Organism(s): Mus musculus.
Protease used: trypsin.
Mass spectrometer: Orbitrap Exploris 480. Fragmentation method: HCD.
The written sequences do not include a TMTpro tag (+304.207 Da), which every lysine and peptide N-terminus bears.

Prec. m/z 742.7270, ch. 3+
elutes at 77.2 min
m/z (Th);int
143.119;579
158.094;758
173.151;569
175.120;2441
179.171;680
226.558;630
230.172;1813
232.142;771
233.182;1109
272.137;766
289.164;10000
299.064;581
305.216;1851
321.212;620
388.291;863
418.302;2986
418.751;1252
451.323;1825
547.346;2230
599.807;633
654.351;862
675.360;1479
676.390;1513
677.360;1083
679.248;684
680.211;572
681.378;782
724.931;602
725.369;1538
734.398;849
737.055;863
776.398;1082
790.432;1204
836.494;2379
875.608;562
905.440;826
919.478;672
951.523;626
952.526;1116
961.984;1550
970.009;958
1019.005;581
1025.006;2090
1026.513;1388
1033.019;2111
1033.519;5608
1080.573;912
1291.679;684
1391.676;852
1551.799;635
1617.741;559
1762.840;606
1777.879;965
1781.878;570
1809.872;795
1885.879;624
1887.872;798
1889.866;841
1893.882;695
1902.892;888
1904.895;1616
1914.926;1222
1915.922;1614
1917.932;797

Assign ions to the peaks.
ion	m/z
y1 +R	175.12
y2 +G	232.14
y3 +G	289.16
y5 +KD	836.49
y5^2+	418.75
y6 +D	951.52
y7 +E	1080.57
y9^2+ +NL	654.35
b1 +L	418.30
b2 +E	547.35
b3 +E	676.39
b4 +N	790.43
b5 +E	919.48
b6 +N	1033.52
y1-NH3	158.09
y3-NH3	272.14
parent-NH3^3+	737.06
whole tag	305.22

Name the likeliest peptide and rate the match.
LEENENLEDKDGGR
Probability: 99%